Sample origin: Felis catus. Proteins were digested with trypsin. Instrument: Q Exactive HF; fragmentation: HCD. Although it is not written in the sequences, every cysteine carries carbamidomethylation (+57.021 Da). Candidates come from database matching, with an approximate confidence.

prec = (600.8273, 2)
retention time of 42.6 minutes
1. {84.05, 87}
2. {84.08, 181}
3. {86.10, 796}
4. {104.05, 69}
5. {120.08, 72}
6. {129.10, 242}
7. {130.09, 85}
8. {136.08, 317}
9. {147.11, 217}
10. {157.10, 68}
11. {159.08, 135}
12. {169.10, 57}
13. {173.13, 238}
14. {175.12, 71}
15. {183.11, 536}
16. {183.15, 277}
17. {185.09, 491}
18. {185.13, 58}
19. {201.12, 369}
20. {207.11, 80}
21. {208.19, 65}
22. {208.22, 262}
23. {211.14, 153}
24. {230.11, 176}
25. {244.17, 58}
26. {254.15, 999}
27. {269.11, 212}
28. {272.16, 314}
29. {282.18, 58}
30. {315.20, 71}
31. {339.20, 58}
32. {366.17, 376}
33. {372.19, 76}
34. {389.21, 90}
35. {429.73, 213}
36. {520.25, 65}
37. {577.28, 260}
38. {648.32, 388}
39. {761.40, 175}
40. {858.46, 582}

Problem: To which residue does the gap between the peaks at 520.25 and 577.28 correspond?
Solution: Here the gap is 57.03, a match for glycine (G) with its residue mass of 57.02.

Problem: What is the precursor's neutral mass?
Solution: 1199.640 Da [(m/z − 1.00728) × 2].

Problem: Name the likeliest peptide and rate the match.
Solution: LSAAPLAGMGNAK
Estimated confidence: secure
Other candidates: n/a

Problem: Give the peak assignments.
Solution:
147.11 y1
389.21 y4
520.25 y5
577.28 y6
648.32 y7
761.40 y8
858.46 y9
429.73 y9^2
201.12 b2
272.16 b3
129.10 y1-18
130.09 y1-17
372.19 y4-17
183.11 b2-18
254.15 b3-18
173.13 a2
244.17 a3
159.08 SA internal
169.10 AP internal
183.15 PL-28 internal
185.13 LA internal
211.14 PL internal
230.11 SAA internal
282.18 APL internal
339.20 PLAG internal
84.08 imm. K-17
86.10 imm. L/I
104.05 imm. M

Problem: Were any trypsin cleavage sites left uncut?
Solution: No, none.

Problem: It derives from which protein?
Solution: TOG domain-containing protein (CLASP2, A0ABI7WBB5), residues 648 to 660.

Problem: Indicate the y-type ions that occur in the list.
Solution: y1, y4, y5, y6, y7, y8 and y9.